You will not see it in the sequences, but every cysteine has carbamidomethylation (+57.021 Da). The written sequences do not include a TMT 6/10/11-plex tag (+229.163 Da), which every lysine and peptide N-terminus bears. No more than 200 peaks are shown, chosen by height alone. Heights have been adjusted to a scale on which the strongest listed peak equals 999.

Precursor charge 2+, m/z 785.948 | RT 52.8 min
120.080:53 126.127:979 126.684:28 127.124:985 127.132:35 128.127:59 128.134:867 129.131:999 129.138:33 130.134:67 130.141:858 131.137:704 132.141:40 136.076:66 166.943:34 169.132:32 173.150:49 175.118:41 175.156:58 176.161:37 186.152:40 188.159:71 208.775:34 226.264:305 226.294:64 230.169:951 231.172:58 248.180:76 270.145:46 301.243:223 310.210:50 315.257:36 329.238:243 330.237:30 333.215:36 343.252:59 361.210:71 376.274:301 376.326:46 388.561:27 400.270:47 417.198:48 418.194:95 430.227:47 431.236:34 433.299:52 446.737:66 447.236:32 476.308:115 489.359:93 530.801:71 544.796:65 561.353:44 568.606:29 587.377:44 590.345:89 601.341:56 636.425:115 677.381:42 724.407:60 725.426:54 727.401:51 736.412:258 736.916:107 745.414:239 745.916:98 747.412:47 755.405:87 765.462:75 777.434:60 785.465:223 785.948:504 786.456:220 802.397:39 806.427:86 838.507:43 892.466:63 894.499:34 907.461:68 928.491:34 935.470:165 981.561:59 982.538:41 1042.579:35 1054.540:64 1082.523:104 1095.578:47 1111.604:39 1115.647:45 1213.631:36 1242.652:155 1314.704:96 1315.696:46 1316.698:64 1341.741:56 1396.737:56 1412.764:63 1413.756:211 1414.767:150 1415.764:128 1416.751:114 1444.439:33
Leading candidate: VFNSEEFLK
P(correct): 0.99
Modified residues: only the fixed ones; Calculated monoisotopic mass: 1569.8808 Da; Bonds covered: 8 of 8; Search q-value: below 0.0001; Order taken from the database: none
Assignments:
imm. F: 120.080
tag reporter: 126.127
tag reporter: 127.124
tag reporter: 127.132
tag reporter: 128.127
tag reporter: 128.134
tag reporter: 129.131
tag reporter: 129.138
tag reporter: 130.134
tag reporter: 130.141
tag reporter: 131.137
tag reporter M+1: 132.141
intact tag: 230.169
intact tag M+1: 231.172
a1: 301.243
b1: 329.238
y1: 376.274
b2: 476.308
y2: 489.359
b3: 590.345
y3: 636.425
b4: 677.381
y4: 765.462
precursor-NH3^2: 777.434
precursor^2: 785.948
precursor^2 M+1: 786.456
b5: 806.427
y5: 894.499
b6: 935.470
y6: 981.561
a7: 1054.540
b7: 1082.523
y7: 1095.578
y8: 1242.652

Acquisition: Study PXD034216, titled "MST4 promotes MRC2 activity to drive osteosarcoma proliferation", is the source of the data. The sample analysed here came from Homo sapiens. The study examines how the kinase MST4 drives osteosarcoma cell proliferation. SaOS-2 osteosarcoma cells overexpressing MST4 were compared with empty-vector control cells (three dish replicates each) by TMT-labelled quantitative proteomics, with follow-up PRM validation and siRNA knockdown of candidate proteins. Digestion: trypsin. Measured on Orbitrap Fusion (HCD).